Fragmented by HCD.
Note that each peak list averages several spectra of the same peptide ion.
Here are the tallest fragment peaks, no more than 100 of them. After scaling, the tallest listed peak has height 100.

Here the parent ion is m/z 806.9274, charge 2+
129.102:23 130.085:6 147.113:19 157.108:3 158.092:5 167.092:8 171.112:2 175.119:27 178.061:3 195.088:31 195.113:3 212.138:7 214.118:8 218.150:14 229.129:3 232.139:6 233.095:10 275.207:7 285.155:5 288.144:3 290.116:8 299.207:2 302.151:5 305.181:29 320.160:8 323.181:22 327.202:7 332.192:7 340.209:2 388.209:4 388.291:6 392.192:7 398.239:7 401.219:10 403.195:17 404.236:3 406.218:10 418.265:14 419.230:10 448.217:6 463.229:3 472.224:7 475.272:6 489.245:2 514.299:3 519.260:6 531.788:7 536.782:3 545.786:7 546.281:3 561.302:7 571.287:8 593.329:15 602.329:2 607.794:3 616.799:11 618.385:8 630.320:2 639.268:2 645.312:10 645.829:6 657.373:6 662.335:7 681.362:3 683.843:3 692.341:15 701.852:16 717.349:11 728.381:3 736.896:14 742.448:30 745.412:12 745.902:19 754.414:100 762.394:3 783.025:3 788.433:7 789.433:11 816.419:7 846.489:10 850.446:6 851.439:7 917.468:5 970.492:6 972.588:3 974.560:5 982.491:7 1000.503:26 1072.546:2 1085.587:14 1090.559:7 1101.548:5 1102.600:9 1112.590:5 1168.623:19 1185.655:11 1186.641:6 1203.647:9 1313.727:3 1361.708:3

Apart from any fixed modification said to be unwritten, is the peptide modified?
Yes, record carbamidomethylation on M4.

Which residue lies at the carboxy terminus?
Lysine, written K.

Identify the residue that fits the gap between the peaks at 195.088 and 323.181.
A difference of 128.093 is observed; it matches lysine (K), residue mass 128.095.

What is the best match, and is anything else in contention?
#1 GHKM[Carbamidomethyl]QQLDSIISAK: confident

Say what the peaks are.
m/z 129.102: y1-H2O
m/z 130.085: y1-NH3
m/z 147.113: y1
m/z 167.092: a2
m/z 195.088: b2
m/z 218.150: y2
m/z 305.181: y3
m/z 323.181: b3
m/z 418.265: y4
m/z 618.385: y6
m/z 846.489: y8
m/z 974.560: y9
m/z 1085.587: y10-NH3
m/z 1102.600: y10